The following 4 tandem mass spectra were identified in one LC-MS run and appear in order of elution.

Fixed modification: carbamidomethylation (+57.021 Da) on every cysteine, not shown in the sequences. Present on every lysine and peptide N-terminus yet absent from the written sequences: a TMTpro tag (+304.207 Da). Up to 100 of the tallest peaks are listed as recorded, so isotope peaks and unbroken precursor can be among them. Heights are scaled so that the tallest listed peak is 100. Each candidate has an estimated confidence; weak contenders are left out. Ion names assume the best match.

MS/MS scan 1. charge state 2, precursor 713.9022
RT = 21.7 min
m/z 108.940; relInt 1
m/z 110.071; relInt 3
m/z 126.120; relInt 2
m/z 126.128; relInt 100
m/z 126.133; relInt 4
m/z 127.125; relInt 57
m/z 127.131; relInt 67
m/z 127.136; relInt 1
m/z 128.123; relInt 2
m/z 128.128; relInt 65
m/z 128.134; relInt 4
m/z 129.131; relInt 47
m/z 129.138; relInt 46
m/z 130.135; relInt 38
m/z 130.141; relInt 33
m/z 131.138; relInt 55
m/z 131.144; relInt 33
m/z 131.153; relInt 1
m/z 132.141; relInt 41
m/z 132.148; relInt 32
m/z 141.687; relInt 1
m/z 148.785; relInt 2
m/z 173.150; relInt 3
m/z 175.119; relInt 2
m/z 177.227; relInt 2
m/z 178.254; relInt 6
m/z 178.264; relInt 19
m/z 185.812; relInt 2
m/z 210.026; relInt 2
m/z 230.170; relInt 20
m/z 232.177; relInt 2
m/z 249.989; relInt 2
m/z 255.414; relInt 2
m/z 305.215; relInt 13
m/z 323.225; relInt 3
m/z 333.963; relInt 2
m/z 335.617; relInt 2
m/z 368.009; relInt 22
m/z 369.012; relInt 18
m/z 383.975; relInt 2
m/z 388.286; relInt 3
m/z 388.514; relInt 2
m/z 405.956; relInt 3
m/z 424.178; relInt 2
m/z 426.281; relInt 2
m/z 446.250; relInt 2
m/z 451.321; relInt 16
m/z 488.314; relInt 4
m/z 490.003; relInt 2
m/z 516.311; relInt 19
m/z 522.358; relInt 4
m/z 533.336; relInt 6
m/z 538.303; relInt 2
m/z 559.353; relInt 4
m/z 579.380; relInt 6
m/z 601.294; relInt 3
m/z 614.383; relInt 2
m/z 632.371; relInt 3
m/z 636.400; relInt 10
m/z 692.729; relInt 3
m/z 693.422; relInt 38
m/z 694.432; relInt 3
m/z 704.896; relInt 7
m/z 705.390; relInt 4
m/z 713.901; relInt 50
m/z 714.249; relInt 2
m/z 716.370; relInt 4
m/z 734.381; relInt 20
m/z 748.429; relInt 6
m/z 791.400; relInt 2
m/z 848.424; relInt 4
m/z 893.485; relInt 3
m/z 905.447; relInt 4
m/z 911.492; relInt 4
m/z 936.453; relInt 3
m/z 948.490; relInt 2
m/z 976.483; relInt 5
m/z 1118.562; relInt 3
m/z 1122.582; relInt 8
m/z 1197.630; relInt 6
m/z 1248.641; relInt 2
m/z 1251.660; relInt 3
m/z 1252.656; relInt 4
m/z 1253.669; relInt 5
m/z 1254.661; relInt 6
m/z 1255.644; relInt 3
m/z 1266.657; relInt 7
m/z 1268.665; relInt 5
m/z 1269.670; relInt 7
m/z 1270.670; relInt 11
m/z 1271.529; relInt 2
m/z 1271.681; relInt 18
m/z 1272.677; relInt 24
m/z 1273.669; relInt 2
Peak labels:
* 451.321 = y1
* 522.358 = y2
* 579.380 = y3
* 636.400 = y4
* 693.422 = y5
* 911.492 = y6
* 516.311 = b2
* 734.381 = b3
* 791.400 = b4
* 848.424 = b5
* 905.447 = b6
* 976.483 = b7
* 716.370 = b3-18
* 488.314 = a2
* 948.490 = a7
* 704.896 = precursor-18^2
* 713.901 = precursor^2
* 305.215 = tag ion
* 126.120 = tag reporter
* 126.128 = tag reporter
* 126.133 = tag reporter
* 127.125 = tag reporter
* 127.131 = tag reporter
* 127.136 = tag reporter
* 128.123 = tag reporter
* 128.128 = tag reporter
* 128.134 = tag reporter
* 129.131 = tag reporter
* 129.138 = tag reporter
* 130.135 = tag reporter
* 130.141 = tag reporter
* 131.138 = tag reporter
* 131.144 = tag reporter
* 132.141 = tag reporter
* 132.148 = tag reporter
Candidate sequences:
#1 PNW(diox)GGGAK [90%]

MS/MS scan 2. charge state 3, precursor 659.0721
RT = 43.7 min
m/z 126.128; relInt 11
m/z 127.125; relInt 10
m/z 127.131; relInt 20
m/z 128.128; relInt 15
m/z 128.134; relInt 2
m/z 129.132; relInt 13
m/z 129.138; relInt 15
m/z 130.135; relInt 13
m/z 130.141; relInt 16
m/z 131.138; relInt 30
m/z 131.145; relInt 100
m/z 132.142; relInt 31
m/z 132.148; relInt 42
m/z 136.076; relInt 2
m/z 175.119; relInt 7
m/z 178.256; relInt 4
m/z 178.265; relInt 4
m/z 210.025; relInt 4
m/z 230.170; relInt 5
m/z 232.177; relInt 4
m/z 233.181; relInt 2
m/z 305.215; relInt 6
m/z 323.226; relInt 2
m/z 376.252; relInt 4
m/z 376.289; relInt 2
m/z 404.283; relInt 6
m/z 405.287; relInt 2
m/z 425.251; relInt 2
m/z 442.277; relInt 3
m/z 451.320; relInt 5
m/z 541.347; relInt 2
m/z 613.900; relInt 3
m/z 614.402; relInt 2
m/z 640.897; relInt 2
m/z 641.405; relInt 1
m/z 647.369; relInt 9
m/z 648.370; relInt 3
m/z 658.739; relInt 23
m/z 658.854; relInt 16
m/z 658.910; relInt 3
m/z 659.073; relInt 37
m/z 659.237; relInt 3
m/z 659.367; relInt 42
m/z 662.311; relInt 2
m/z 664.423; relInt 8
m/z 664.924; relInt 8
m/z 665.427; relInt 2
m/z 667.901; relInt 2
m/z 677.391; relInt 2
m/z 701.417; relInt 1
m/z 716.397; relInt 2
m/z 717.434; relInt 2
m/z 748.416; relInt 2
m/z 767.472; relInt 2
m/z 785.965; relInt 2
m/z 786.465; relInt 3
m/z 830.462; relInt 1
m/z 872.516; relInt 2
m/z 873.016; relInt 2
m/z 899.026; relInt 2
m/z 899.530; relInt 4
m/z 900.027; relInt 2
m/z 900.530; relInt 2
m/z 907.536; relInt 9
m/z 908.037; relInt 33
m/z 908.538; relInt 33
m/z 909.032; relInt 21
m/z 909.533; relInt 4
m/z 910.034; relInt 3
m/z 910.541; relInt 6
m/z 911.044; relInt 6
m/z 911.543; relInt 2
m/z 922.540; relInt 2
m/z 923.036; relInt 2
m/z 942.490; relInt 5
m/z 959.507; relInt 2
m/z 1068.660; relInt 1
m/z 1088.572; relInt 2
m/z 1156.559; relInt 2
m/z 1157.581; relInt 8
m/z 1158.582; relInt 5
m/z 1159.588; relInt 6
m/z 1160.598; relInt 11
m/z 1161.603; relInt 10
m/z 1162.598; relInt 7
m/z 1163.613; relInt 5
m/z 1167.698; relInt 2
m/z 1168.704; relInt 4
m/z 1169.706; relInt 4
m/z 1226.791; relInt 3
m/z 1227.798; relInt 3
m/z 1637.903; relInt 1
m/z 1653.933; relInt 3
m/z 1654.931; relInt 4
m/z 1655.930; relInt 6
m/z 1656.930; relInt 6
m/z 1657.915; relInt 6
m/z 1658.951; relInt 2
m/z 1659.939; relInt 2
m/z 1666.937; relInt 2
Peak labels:
* 175.119 = y1
* 442.277 = y4
* 541.347 = y5
* 1226.791 = y9
* 613.900 = y9^2
* 664.423 = y10^2
* 785.965 = y12^2
* 404.283 = b1
* 647.369 = b3
* 748.416 = b4
* 667.901 = b7^2
* 717.434 = b8^2
* 425.251 = y4-17
* 376.289 = a1
* 658.739 = precursor^3
* 305.215 = tag ion
* 126.128 = tag reporter
* 127.125 = tag reporter
* 127.131 = tag reporter
* 128.128 = tag reporter
* 128.134 = tag reporter
* 129.132 = tag reporter
* 129.138 = tag reporter
* 130.135 = tag reporter
* 130.141 = tag reporter
* 131.138 = tag reporter
* 131.145 = tag reporter
* 132.142 = tag reporter
* 132.148 = tag reporter
* 405.287 = b1 isotope
* 614.402 = y9^2 isotope
* 648.370 = b3 isotope
* 659.073 = precursor^3 isotope
* 664.924 = y10^2 isotope
* 665.427 = y10^2 2nd isotope
* 786.465 = y12^2 isotope
* 1227.798 = y9 isotope
Candidate sequences:
#1 VQDTPGKVVGPIR as its M+1 isotope [99%]

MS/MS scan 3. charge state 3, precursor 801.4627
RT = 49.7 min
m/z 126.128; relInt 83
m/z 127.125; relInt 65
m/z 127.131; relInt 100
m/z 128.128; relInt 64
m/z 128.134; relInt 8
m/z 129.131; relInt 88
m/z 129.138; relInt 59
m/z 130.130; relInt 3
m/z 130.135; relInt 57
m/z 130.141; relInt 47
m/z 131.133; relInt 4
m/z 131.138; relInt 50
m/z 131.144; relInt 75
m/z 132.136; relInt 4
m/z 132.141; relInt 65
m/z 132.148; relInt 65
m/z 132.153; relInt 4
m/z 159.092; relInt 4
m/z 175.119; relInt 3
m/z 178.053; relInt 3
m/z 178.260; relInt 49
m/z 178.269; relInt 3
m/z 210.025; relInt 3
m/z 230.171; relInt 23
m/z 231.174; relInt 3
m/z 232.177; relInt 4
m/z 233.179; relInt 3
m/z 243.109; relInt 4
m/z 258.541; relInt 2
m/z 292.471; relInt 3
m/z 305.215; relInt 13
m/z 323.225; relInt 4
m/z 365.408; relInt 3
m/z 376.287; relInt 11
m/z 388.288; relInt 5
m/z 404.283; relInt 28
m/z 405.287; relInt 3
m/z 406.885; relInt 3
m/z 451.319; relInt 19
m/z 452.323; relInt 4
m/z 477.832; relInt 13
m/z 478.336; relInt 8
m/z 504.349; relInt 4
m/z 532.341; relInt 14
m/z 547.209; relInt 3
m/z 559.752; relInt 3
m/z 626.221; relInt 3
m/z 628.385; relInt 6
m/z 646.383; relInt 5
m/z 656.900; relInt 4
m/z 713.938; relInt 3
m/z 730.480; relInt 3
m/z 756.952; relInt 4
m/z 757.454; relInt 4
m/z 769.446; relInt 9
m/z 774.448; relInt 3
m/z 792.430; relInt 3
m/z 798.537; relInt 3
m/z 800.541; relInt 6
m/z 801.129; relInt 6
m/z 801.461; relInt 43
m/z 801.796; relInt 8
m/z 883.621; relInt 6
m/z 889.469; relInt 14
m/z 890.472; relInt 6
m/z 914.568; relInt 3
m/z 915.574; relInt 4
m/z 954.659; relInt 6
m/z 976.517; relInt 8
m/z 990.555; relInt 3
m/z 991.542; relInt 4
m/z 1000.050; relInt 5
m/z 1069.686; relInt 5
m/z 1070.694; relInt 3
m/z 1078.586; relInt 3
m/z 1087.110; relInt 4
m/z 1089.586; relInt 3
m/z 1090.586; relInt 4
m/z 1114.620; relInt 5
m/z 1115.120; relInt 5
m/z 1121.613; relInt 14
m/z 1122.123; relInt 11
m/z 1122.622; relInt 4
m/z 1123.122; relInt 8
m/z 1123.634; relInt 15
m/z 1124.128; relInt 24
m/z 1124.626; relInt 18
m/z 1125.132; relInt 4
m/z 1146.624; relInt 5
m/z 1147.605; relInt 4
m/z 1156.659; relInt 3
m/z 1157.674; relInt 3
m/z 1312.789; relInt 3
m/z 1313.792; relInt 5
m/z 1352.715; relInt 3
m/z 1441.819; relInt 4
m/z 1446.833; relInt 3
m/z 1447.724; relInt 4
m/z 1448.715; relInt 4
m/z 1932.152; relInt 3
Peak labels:
* 451.319 = y1
* 883.621 = y2
* 954.659 = y3
* 477.832 = y3^2
* 1069.686 = y4
* 628.385 = y5^2
* 1312.789 = y6
* 656.900 = y6^2
* 756.952 = y8^2
* 404.283 = b1
* 532.341 = b2
* 646.383 = b3
* 774.448 = b4
* 889.469 = b5
* 1089.586 = b7
* 1447.724 = b10
* 376.287 = a1
* 504.349 = a2
* 801.129 = precursor^3
* 159.092 = imm(W)
* 305.215 = tag ion
* 126.128 = tag reporter
* 127.125 = tag reporter
* 127.131 = tag reporter
* 128.128 = tag reporter
* 128.134 = tag reporter
* 129.131 = tag reporter
* 129.138 = tag reporter
* 130.130 = tag reporter
* 130.135 = tag reporter
* 130.141 = tag reporter
* 131.133 = tag reporter
* 131.138 = tag reporter
* 131.144 = tag reporter
* 132.136 = tag reporter
* 132.141 = tag reporter
* 132.148 = tag reporter
* 132.153 = tag reporter
* 405.287 = b1 isotope
* 452.323 = y1 isotope
* 478.336 = y3^2 isotope
* 757.454 = y8^2 isotope
* 801.461 = precursor^3 isotope
* 801.796 = precursor^3 2nd isotope
* 890.472 = b5 isotope
* 1070.694 = y4 isotope
* 1090.586 = b7 isotope
* 1313.792 = y6 isotope
* 1448.715 = b10 isotope
Candidate sequences:
#1 VQNQDSLGWDAKK as its M+1 isotope [99%]

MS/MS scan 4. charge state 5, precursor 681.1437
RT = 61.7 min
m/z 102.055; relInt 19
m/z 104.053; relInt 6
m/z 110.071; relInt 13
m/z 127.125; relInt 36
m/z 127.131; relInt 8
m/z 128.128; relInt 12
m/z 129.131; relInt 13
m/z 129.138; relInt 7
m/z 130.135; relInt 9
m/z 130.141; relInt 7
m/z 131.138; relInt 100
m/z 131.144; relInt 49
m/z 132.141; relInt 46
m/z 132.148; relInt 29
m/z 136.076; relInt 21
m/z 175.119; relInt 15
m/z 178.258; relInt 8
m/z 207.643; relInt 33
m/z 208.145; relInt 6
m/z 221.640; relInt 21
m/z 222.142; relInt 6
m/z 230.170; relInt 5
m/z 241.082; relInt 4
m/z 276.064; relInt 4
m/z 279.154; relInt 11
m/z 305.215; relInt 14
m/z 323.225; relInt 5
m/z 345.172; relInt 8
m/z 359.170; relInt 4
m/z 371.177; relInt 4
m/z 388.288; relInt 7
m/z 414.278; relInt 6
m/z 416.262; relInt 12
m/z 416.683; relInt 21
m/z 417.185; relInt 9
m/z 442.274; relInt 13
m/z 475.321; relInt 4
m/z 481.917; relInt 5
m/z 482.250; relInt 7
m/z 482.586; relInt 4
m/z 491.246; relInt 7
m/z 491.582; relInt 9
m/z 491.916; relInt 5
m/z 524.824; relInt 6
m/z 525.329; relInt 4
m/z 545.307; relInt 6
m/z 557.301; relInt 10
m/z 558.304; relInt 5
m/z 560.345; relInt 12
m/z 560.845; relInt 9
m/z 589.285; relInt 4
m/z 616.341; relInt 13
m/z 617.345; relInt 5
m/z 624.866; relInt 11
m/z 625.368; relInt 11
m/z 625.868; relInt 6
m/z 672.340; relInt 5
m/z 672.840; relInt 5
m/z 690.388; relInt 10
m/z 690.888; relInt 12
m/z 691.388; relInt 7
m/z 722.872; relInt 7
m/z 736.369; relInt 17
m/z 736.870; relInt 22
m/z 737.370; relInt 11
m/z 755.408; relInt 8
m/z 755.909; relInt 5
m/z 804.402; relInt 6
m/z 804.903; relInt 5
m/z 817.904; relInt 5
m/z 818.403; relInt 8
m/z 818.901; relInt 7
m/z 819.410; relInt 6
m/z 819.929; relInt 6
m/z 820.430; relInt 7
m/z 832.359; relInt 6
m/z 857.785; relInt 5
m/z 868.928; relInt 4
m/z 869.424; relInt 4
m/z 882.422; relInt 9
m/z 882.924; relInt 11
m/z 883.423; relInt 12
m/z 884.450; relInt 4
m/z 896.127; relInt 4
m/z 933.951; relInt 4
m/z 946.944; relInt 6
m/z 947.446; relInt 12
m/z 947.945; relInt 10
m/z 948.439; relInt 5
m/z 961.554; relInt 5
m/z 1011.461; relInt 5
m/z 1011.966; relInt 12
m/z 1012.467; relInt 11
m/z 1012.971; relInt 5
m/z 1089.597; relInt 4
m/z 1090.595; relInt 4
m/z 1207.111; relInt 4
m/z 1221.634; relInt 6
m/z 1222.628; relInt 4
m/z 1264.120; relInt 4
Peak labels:
* 175.119 = y1
* 416.262 = y3
* 545.307 = y4
* 616.341 = y5
* 524.824 = y6^2
* 560.345 = y7^2
* 624.866 = y8^2
* 690.388 = y9^2
* 442.274 = b1
* 221.640 = b1^2
* 557.301 = b2
* 279.154 = b2^2
* 359.170 = b3^2
* 832.359 = b4
* 416.683 = b4^2
* 672.340 = b8^2
* 736.369 = b9^2
* 491.246 = b9^3
* 817.904 = b10^2
* 882.422 = b11^2
* 946.944 = b12^2
* 1011.461 = b13^2
* 414.278 = a1
* 276.064 = internal DC
* 102.055 = imm(E)
* 104.053 = imm(M)
* 110.071 = imm(H)
* 136.076 = imm(Y)
* 305.215 = tag ion
* 127.125 = tag reporter
* 127.131 = tag reporter
* 128.128 = tag reporter
* 129.131 = tag reporter
* 129.138 = tag reporter
* 130.135 = tag reporter
* 130.141 = tag reporter
* 131.138 = tag reporter
* 131.144 = tag reporter
* 132.141 = tag reporter
* 132.148 = tag reporter
* 222.142 = b1^2 isotope
* 417.185 = b4^2 isotope
* 491.582 = b9^3 isotope
* 491.916 = b9^3 2nd isotope
* 525.329 = y6^2 isotope
* 558.304 = b2 isotope
* 560.845 = y7^2 isotope
* 617.345 = y5 isotope
* 625.368 = y8^2 isotope
* 625.868 = y8^2 2nd isotope
* 672.840 = b8^2 isotope
* 690.888 = y9^2 isotope
* 691.388 = y9^2 2nd isotope
* 736.870 = b9^2 isotope
* 737.370 = b9^2 2nd isotope
* 818.403 = b10^2 isotope
* 818.901 = b10^2 2nd isotope
* 819.410 = b10^2 3rd isotope
* 882.924 = b11^2 isotope
* 883.423 = b11^2 2nd isotope
* 947.446 = b12^2 isotope
* 947.945 = b12^2 2nd isotope
* 948.439 = b12^2 3rd isotope
* 1011.966 = b13^2 isotope
* 1012.467 = b13^2 2nd isotope
* 1012.971 = b13^2 3rd isotope
Candidate sequences:
#1 HDCDLLREQYEEEMEAKAELQR as its M+1 isotope [99%]

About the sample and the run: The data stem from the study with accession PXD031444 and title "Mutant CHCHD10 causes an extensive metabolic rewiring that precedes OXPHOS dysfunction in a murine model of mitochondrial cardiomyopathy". Biological source: Mus musculus. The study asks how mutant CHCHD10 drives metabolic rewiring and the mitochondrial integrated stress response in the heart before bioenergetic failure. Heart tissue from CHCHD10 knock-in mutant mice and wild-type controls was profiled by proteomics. The sample: material: heart. Digest: trypsin. The instrument in this experiment was Orbitrap Fusion Lumos; ions were fragmented by HCD.